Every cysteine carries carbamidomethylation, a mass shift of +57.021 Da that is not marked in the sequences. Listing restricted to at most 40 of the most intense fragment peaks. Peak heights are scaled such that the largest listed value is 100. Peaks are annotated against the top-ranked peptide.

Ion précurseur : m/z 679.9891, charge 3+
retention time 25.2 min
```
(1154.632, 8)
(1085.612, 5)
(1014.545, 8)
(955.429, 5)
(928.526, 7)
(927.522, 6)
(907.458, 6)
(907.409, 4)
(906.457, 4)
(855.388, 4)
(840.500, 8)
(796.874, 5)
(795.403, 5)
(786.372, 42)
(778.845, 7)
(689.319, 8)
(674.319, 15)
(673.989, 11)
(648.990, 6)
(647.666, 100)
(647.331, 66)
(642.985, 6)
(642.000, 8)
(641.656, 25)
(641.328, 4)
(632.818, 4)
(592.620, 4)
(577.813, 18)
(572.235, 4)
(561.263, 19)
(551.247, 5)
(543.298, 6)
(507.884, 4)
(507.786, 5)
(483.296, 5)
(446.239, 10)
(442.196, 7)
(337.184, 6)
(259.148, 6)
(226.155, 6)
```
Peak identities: 446.24: y_4 | 561.26: y_5 | 689.32: y_6 | 786.37: y_7 | 955.43: y_17(2+) | 226.16: b_2 | 483.30: b_4 | 840.50: b_7 | 927.52: b_8 | 1014.55: b_9 | 507.79: b_9(2+) | 1085.61: b_10 | 543.30: b_10(2+) | 796.87: b_14(2+) | 855.39: y_8-H3PO4 | 906.46: y_17-H3PO4(2+) | 337.18: b_3-H2O | 1154.63: b_11-H3PO4 | 577.81: b_11-H3PO4(2+) | 647.33: parent-H3PO4(3+) | 673.99: parent-H2O(3+) | 674.32: parent-NH3(3+) | 647.67: parent-H3PO4(3+) 13C
Putative peptide: KPEKPLFSSAS[+79.9663]PQDSSPR - 99%
Molecular formula: C85H137N24O32P
Theoretical neutral mass: 2036.9568 Da
Precursor error: -5.6 ppm
Bond coverage: 11 of 17
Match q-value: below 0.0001
Organism: Homo sapiens
Observed mass: 2036.945 Da
Stretches of unproven order: E3-K4, P5-F7, S15-R18

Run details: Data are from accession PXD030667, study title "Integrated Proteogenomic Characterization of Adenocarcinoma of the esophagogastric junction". The sample under study is from Homo sapiens. Enzyme: trypsin. Acquisition was done on autoflex.